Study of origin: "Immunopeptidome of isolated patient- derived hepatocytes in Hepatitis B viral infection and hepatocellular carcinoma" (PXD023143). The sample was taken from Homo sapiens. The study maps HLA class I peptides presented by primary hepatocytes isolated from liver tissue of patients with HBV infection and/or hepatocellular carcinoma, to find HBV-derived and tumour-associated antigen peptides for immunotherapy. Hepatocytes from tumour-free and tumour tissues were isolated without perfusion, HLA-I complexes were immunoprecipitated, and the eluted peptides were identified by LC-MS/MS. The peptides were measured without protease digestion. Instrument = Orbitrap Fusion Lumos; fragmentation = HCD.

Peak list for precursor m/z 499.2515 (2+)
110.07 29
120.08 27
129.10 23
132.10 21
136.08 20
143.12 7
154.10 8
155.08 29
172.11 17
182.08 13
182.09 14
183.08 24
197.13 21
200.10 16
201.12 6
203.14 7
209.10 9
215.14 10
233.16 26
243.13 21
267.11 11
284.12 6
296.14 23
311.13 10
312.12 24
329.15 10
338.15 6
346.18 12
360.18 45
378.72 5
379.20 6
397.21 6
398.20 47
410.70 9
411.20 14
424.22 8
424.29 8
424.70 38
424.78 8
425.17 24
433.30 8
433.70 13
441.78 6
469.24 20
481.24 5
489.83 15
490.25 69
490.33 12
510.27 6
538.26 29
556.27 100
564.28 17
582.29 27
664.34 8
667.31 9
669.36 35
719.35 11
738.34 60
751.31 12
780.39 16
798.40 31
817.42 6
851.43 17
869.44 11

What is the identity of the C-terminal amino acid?
Leucine or isoleucine (L/I)

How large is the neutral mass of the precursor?
From (m/z − 1.00728) × 2 we get 996.488 Da.

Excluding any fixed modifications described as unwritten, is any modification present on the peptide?
No, there is none to report.

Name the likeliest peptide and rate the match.
QAEISAHEL (0.99)

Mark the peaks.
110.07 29 immonium H
120.08 27 none
129.10 23 none
132.10 21 y1
136.08 20 none
143.12 7 none
154.10 8 none
155.08 29 none
172.11 17 a2
182.08 13 none
182.09 14 b2-H2O
183.08 24 b2-NH3
197.13 21 none
200.10 16 b2
201.12 6 int IS
203.14 7 none
209.10 9 int AH
215.14 10 none
233.16 26 none
243.13 21 y2-H2O
267.11 11 int HE
284.12 6 none
296.14 23 int SAH
311.13 10 b3-H2O
312.12 24 b3-NH3
329.15 10 b3
338.15 6 int AHE
346.18 12 none
360.18 45 b7-H2O++
378.72 5 none
379.20 6 none
397.21 6 none
398.20 47 y3
410.70 9 none
411.20 14 none
424.22 8 b4-H2O
424.29 8 none
424.70 38 b8-H2O++
424.78 8 none
425.17 24 none
433.30 8 none
433.70 13 b8++
441.78 6 none
469.24 20 y4
481.24 5 none
489.83 15 none
490.25 69 p-H2O++
490.33 12 none
510.27 6 none
538.26 29 y5-H2O
556.27 100 y5
564.28 17 none
582.29 27 b6-H2O
664.34 8 none
667.31 9 none
669.36 35 y6
719.35 11 b7-H2O
738.34 60 none
751.31 12 none
780.39 16 y7-H2O
798.40 31 y7
817.42 6 none
851.43 17 y8-H2O
869.44 11 y8

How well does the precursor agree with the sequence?
That is an error of +0.8 ppm, since the calculated m/z is 499.2511.

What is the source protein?
Utrophin (UTRN, P46939), residues 1381 to 1389.